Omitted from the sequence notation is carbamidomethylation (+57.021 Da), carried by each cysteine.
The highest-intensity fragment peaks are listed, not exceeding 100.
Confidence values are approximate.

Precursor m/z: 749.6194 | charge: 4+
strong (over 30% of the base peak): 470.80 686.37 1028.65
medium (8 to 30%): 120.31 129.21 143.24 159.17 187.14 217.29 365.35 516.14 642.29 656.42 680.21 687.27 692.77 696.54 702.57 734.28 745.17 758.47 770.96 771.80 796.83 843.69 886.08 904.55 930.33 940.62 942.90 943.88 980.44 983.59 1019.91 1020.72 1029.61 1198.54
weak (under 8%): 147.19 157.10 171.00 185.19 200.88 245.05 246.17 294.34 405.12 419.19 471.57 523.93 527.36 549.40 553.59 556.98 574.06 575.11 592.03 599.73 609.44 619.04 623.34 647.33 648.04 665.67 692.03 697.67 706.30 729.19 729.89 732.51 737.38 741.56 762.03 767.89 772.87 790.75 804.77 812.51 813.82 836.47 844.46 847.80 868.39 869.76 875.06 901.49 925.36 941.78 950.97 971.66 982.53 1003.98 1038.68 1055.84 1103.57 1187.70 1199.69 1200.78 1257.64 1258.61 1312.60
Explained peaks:
ion	m/z
y1 +K	147.19
y2 +F	294.34
y3 +A	365.35
y5 +ML	609.44
y6 +S	696.54
y7 +F	843.69
y8 +P	940.62
y8^2+	470.80
y11 +DSD	1257.64
y15^2+	875.06
y23^3+	904.55
y24^3+ +D	942.90
y25^3+ +L	980.44
b4^2+	217.29
b12^2+	702.57
b13^2+ +H	770.96
b18^2+	1028.65
b18^3+	686.37
y1-18	129.21
a2	143.24
y12^2+ or b18-18^3+	680.21
b21^3+ or y14^2+	796.83
Imm-F	120.31
y6 iso1	697.67
y8 iso1	941.78
First choice: GLDFKTEEEVVRHPTDSDPFSMLAFK [0.99]
Modified residues: none
Elemental formula: C134H203N33O43S
Theoretical neutral mass: 2994.4433 Da
Backbone bonds with an ion: 15 of 25
Protein match: Elongation factor G (fusA, A9W4P8)
Species: Methylorubrum extorquens
Precursor neutral mass: 2994.448 Da
Order taken from the database: K5-V11, P14-T15, D16-D18, M22-L23

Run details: Sample source (organism): Methylorubrum extorquens PA1. Sample conditions: strain: PA1; material: bacterial cells. The proteins underwent trypsin digestion. Instrument used: Orbitrap Fusion. Fragmentation used: HCD. Fragment tolerance: 0.5 m/z.